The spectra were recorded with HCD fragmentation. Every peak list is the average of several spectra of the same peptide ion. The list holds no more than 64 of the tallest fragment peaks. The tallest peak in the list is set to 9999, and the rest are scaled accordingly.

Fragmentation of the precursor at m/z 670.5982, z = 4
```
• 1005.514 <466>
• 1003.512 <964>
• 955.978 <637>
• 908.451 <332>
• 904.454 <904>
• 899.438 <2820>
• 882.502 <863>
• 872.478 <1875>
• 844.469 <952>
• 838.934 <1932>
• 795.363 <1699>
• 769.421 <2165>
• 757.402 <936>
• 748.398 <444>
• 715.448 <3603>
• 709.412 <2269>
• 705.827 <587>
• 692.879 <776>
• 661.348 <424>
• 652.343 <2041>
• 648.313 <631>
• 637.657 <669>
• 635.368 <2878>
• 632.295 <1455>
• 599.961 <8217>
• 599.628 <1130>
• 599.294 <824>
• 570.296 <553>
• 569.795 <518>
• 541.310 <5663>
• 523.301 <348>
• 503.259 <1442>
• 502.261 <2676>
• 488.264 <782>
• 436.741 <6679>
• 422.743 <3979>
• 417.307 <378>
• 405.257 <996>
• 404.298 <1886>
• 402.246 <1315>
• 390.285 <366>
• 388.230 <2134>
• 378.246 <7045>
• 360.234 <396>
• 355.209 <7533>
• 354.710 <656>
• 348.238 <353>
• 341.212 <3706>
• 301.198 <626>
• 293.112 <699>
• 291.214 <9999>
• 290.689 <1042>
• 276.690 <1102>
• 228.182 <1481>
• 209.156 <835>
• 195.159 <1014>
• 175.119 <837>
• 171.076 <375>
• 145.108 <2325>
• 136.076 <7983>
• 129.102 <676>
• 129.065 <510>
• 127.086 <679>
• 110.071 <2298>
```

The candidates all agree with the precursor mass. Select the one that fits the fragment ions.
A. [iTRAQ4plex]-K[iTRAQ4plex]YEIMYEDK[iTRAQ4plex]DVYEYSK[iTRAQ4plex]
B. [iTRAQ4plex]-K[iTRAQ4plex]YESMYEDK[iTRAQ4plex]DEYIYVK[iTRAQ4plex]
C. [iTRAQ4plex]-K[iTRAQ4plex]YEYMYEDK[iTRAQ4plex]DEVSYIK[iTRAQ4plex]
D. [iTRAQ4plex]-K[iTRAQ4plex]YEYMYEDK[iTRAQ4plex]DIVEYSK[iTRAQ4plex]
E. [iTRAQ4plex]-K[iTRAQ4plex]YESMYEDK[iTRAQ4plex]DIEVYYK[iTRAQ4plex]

(D)
Ion types: b and y; matched: 9 for A, 7 for B, 21 for C, 26 for D and 6 for E.

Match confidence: 99%
Ion assignments:
m/z 136.076: immonium Y
m/z 145.108: whole tag
m/z 209.156: b1++
m/z 290.689: b2++
m/z 291.214: y1+
m/z 293.112: internal YE
m/z 355.209: b3++
m/z 360.234: y2-H2O+
m/z 378.246: y2+
m/z 388.230: internal DK[iTRAQ4plex]
m/z 417.307: b1+
m/z 436.741: b4++
m/z 502.261: b5++
m/z 503.259: internal DK[iTRAQ4plex]D
m/z 523.301: y3-H2O+
m/z 541.310: y3+
m/z 599.961: b10+++
m/z 632.295: internal EDK[iTRAQ4plex]D
m/z 635.368: y8++
m/z 637.657: b11+++
m/z 648.313: b7++
m/z 652.343: y4-H2O+
m/z 692.879: y9++
m/z 705.827: b8++
m/z 709.412: b3+
m/z 748.398: y10-H2O++
m/z 757.402: y10++
m/z 769.421: y5+
m/z 838.934: y11++
m/z 844.469: a4+
m/z 872.478: b4+
m/z 882.502: y6+
m/z 899.438: b10++
m/z 904.454: y12++
m/z 955.978: b11++
m/z 1003.512: b5+
m/z 1005.514: b12++